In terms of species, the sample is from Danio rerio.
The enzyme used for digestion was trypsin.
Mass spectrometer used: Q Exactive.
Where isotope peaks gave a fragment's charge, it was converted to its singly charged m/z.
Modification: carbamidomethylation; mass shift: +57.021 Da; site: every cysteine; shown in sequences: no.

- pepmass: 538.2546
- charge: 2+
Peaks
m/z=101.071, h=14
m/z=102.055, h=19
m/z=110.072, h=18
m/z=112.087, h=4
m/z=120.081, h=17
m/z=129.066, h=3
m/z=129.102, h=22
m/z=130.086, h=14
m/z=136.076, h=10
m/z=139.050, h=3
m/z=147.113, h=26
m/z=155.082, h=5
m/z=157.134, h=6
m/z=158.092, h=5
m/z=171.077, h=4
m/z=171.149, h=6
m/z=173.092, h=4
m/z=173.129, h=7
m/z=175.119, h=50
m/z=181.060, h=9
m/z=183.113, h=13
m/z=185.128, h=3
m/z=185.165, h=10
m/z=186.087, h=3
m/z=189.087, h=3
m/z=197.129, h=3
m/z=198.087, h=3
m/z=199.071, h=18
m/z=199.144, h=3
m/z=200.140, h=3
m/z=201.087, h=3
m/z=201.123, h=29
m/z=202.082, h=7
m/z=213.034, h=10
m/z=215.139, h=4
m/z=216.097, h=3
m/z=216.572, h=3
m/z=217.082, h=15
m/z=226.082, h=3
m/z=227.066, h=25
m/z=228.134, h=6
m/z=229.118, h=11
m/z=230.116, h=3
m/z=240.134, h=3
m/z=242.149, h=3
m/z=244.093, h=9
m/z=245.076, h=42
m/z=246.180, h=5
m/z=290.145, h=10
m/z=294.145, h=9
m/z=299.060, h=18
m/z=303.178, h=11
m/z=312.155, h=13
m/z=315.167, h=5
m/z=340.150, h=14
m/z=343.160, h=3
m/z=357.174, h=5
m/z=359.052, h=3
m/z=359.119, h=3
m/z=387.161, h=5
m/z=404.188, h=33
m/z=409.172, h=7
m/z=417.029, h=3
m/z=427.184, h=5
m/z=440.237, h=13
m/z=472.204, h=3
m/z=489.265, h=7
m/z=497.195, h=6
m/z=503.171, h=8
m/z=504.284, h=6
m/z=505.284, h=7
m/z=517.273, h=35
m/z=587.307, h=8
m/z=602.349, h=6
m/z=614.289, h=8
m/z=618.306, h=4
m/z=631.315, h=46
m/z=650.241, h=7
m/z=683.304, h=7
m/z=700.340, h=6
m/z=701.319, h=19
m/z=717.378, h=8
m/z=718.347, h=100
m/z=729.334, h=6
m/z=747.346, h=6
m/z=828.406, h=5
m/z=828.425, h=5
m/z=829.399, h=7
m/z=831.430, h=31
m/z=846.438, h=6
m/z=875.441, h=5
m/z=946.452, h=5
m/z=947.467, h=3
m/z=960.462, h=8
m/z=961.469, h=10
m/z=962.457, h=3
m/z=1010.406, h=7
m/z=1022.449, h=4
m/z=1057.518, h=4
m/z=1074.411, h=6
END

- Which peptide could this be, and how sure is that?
  EDLSNLNDR 0.99

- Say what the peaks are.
  a1 102.055 | R-NH3 immonium 112.087 | y1-NH3 158.092 | int(LS-CO) 173.129 | y1 175.119 | int(LS-H2O) 183.113 | int(NL-CO) 200.140 | int(LS) 201.123 | int(SN) 202.082 | a2 217.082 | b2-H2O 227.066 | int(NL) 228.134 | int(DL) 229.118 | b2 245.076 | y2 290.145 | int(LSN) 315.167 | b3-H2O 340.150 | int(LND) 343.160 | y3-NH3 387.161 | y3 404.188 | b4-H2O 427.184 | y4 517.273 | y5-NH3 614.289 | y5 631.315 | y6-H2O 700.340 | y6-NH3 701.319 | y6 718.347 | y7 831.430 | y8 946.452

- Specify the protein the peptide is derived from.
  Lamin A (lmna, B3DKC5), residues 30 to 38.

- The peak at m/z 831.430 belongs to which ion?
  Peak m/z 831.430 -> y7: the last 7 residues (LSNLNDR), charge 1+.

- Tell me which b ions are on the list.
  b2.

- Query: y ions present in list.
  y1, y2, y3, y4, y5, y6, y7 and y8.